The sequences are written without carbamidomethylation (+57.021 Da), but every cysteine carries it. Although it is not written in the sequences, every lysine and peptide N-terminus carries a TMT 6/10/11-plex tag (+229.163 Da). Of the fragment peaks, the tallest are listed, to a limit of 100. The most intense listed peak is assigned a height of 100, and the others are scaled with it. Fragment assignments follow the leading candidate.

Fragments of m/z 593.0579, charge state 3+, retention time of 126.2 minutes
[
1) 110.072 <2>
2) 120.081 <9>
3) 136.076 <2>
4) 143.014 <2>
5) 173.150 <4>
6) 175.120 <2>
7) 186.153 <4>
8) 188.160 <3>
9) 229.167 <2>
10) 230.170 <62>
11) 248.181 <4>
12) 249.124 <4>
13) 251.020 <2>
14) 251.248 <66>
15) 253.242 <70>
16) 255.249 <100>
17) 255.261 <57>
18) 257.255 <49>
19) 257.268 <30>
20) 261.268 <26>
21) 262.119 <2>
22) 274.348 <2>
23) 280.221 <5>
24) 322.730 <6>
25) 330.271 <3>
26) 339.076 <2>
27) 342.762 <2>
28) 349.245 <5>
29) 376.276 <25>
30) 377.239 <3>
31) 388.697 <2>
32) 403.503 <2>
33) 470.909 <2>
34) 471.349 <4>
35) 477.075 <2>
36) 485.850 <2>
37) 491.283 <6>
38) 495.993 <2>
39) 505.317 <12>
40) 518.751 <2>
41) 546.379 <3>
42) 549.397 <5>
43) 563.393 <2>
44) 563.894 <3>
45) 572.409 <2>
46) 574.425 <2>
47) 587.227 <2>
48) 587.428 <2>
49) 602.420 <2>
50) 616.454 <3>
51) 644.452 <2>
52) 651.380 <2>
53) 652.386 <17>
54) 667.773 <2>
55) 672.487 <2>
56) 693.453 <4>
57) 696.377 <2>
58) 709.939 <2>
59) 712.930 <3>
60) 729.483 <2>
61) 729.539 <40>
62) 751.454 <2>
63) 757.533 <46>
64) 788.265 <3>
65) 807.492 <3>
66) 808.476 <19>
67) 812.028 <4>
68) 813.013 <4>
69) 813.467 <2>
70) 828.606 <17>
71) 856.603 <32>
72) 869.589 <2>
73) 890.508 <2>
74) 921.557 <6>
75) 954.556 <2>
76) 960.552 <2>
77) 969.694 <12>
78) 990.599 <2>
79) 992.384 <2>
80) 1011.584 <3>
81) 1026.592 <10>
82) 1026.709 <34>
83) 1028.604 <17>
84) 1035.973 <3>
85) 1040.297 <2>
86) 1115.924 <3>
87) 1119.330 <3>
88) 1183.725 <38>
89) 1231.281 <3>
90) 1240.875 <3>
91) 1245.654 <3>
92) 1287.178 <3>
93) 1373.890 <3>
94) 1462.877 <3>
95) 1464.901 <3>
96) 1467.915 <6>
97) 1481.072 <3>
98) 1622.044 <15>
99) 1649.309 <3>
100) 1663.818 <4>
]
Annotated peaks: y1 +K at 376.276; y2 +E at 505.317; y3 +F at 652.386; y4 +V at 751.454; y5 +G at 808.476; y6 +L at 921.557; b1 +K at 587.428; b2 +G at 644.452; b2(2+) at 322.730; b3 +L at 757.533; b4 +V at 856.603; b5 +L at 969.694; b6 +G at 1026.709; b7(2+) +V at 563.393; a2 at 616.454; a3 at 729.539; a4 at 828.606; imm F at 120.081; tag ion at 230.170
Top hit: KGLVLGVFEK
Reliability: almost certain
Chemical formula: C76[13C]12H148N15[15N]3O19; Precursor mass error: +2.1 ppm; Cleavages seen: 9 of 9; Source protein: Cytosol aminopeptidase (A0A3Q2CQQ2); Position in protein: 31-40; Observed mass: 1776.152 Da; Stretches of unproven order: none

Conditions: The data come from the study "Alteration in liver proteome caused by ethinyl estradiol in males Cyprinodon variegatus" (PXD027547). Sample origin: Cyprinodon variegatus. Sample conditions: run type: fraction series; material: liver; sex: male; TMT mix: 5 ethinyl estradiol 100 ng/L pools and 5 solvent control (DMSO) pools; time: 7 days exposure. Digestion enzyme: trypsin. MS/MS acquired on LTQ Orbitrap Elite.